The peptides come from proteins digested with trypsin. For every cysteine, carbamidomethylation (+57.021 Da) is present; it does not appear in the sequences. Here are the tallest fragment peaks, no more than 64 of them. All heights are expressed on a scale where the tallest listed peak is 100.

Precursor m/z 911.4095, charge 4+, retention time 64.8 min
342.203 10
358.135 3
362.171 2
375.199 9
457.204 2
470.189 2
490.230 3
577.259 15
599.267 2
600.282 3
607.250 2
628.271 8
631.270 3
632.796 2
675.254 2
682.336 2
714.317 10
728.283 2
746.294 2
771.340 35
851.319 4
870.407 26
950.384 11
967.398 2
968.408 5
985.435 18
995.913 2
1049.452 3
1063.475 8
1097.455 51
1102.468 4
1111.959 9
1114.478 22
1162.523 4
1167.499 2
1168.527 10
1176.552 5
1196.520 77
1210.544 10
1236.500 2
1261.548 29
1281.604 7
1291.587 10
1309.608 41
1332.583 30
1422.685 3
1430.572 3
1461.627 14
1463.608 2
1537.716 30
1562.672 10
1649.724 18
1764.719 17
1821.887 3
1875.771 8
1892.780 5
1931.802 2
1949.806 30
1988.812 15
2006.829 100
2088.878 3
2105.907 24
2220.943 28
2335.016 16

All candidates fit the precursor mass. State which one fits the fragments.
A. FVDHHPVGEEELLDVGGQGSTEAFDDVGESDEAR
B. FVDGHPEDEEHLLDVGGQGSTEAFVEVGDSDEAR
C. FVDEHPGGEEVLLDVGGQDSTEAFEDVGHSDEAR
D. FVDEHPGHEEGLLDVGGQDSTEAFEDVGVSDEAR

The answer is C, FVDEHPGGEEVLLDVGGQDSTEAFEDVGHSDEAR. Matched b and y ion counts: 4 for A, 5 for B, 29 for C and 6 for D.

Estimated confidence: 0.99
Fragment assignments:
* 375.199 = y3 +EAR
* 490.230 = y4 +D
* 577.259 = y5 +S
* 714.317 = y6 +H
* 771.340 = y7 +G
* 870.407 = y8 +V
* 985.435 = y9 +D
* 1114.478 = y10 +E
* 1261.548 = y11 +F
* 631.270 = y11++
* 1332.583 = y12 +A
* 1461.627 = y13 +E
* 1562.672 = y14 +T
* 1649.724 = y15 +S
* 1764.719 = y16 +D
* 1892.780 = y17 +Q
* 1949.806 = y18 +G
* 2006.829 = y19 +G
* 2105.907 = y20 +V
* 2220.943 = y21 +D
* 1167.499 = y22++ +L
* 362.171 = b3 +FVD
* 628.271 = b5 +EH
* 968.408 = b9
* 1097.455 = b10 +E
* 1196.520 = b11 +V
* 1309.608 = b12 +L
* 1422.685 = b13 +L
* 1537.716 = b14 +D
* 1875.771 = y17-NH3
* 1931.802 = y18-H2O
* 1988.812 = y19-H2O
* 2088.878 = y20-NH3
* 1102.468 = y21-NH3++
* 1291.587 = b12-H2O
* 600.282 = a5
* 1168.527 = a11
* 1281.604 = a12
* 342.203 = int. EVL
* 358.135 = int. GGQD
* 470.189 = int. PGGEE